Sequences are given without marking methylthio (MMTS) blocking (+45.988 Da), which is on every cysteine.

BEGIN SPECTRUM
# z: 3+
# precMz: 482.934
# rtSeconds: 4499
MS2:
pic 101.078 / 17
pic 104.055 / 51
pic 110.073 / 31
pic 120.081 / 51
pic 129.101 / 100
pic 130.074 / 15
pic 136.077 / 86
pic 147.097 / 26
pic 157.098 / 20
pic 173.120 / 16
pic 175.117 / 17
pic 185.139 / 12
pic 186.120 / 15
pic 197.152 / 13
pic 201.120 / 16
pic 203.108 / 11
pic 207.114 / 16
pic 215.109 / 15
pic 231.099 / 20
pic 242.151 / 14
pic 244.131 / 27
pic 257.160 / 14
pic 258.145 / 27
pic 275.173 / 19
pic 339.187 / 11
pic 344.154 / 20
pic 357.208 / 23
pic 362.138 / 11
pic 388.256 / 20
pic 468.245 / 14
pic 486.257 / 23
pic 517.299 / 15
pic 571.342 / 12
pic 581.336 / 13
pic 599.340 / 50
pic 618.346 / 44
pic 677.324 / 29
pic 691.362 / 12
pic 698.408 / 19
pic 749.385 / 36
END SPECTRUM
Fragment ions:
mz,ion
275.17,y2 +QK
388.26,y3 +L
517.30,y4 +E
618.35,y5 +T
749.39,y6 +M
244.13,b2 +KD
486.26,b4 +IE
599.34,b5 +L
698.41,b6 +V
129.10,y1-H2O
257.16,y2-H2O
258.15,y2-NH3
186.12,y3-NH3++
468.25,b4-H2O
581.34,b5-H2O
571.34,a5
362.14,MTE internal
104.06,imm(M)
Putative peptide: KDIELVMTELQK
Confidence in the match: 0.99
Could also be: none in contention
Modified residues: none | Formula: C63H111N15O21S | Share of listed intensity explained: 51% | Backbone bonds with an ion: 8 of 11 | Precursor neutral mass: 1445.780 Da | Residues the ladder does not order: K1-D2, I3-E4, Q11-K12

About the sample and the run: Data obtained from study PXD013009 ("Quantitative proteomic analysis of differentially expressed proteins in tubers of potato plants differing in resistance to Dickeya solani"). Derived from Solanum tuberosum. The study compares tuber proteomes of potato cultivars and diploid Solanum hybrid clones that are highly resistant or susceptible to the soft-rot bacterium Dickeya solani. Tubers were wounded and inoculated with bacteria, mock-inoculated with water, or left intact, and sampled 8 hours later for label-free proteomics. The sample: material: tuber tissue. The proteins were cleaved with trypsin. These spectra were measured on Q Exactive.